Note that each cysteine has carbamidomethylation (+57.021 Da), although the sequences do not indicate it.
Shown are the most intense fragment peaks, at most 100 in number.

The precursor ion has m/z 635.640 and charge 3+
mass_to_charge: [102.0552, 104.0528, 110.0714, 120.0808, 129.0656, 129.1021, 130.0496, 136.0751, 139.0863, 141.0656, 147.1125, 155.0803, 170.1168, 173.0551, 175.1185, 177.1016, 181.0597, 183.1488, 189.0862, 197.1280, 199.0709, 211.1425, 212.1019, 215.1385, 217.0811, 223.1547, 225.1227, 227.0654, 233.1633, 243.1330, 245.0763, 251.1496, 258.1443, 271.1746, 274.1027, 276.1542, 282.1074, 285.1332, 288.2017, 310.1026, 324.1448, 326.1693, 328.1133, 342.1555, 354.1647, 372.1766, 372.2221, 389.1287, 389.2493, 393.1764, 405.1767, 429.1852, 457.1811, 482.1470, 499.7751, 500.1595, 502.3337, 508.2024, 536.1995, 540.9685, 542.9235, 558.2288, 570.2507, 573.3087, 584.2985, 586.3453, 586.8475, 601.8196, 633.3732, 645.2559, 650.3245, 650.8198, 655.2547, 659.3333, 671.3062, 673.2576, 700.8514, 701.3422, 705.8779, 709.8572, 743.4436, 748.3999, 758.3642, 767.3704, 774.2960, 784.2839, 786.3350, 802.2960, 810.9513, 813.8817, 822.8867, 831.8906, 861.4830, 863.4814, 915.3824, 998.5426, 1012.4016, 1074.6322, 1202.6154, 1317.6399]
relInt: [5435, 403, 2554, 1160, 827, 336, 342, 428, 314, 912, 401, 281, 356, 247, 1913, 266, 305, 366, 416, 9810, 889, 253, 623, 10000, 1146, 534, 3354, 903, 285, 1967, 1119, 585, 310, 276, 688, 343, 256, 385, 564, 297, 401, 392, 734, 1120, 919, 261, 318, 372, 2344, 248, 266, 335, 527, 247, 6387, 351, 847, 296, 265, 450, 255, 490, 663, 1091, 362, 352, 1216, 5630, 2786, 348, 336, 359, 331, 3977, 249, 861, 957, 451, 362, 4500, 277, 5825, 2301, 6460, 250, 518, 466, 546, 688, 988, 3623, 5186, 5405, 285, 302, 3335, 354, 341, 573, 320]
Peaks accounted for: y1 = 175.12 | y2 = 288.20 | y3 = 389.25 | y4 = 502.33 | y5 = 633.37 | y6 = 748.40 | y7 = 861.48 | y8 = 998.54 | y8++ = 499.78 | y9++ = 573.31 | y10++ = 601.82 | y11++ = 659.33 | y12++ = 709.86 | y13++ = 767.37 | y14++ = 831.89 | b2 = 243.13 | b3 = 372.18 | y2-NH3 = 271.17 | y3-NH3 = 372.22 | y11-H2O++ = 650.32 | y11-NH3++ = 650.82 | y12-H2O++ = 700.85 | y12-NH3++ = 701.34 | y13-H2O++ = 758.36 | y14-H2O++ = 822.89 | b2-H2O = 225.12 | b3-H2O = 354.16 | a1 = 102.06 | a2 = 215.14 | internal-DG = 173.06 | internal-DT-CO = 189.09 | internal-DT-H2O = 199.07 | internal-DT = 217.08 | internal-HI-CO = 223.15 | internal-ED-H2O = 227.07 | internal-ED = 245.08 | internal-HI = 251.15 | internal-TDG = 274.10 | internal-FH = 285.13 | internal-GFH = 342.16 | internal-DTDG = 389.13 | internal-DGFH = 457.18 | imm M = 104.05 | imm H = 110.07 | imm F = 120.08
Best hit: ELEDTDGFHIDMITLR
Probability: 0.99
Other possibilities: none in contention
Mods: none; Chemical formula: C82H129N21O29S; Bond coverage: 14 of 15; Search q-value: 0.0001; Protein's organism: Marchantia polymorpha; Observed mass: 1903.898 Da; Order not fixed by the main ion series: E1-L2

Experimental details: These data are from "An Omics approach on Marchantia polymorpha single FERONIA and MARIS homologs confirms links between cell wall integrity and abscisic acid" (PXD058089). The specimen is from Marchantia polymorpha. Recorded for this sample: run type: fraction series; material: thallus with rhizoids; pooled conditions: Tak-1, Tak-2, Mpfer-1, Mpmri-1; extract: strong cation exchange fractionation; fraction: SCX fraction 7. The protease here was trypsin. Setup: Q Exactive Plus, HCD.